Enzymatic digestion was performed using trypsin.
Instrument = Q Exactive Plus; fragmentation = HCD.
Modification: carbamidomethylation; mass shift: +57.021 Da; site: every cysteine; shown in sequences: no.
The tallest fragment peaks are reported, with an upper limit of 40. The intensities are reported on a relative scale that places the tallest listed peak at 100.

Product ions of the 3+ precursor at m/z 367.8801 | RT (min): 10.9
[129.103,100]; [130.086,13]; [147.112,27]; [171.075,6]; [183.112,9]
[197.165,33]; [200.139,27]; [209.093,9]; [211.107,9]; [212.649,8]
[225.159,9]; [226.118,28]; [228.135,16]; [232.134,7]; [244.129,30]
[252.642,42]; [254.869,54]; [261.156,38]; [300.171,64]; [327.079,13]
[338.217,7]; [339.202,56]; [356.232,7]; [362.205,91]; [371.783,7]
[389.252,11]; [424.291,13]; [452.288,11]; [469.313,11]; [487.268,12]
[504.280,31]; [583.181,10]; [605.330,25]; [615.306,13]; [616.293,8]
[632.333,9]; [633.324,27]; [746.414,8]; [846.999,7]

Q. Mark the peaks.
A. 147.11 is y1 +K; 261.16 is y2 +N; 389.25 is y3 +K; 504.28 is y4 +D; 252.64 is y4 2+; 633.32 is y5 +E; 746.41 is y6 +I; 487.27 is y8 2+ +IN; 356.23 is b3 +KIN; 469.31 is b4 +I; 129.10 is y1-H2O; 130.09 is y1-NH3; 244.13 is y2-NH3; 615.31 is y5-H2O; 616.29 is y5-NH3; 225.16 is b2-NH3; 338.22 is b3-H2O; 339.20 is b3-NH3; 452.29 is b4-NH3; 362.21 is precursor-NH3 3+; 200.14 is internal IN-CO; 228.14 is internal IN

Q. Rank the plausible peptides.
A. KINIEDKNK (prob. 0.99)

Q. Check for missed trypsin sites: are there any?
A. Uncut after K1 and K7; total 2.

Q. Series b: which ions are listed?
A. b3 and b4.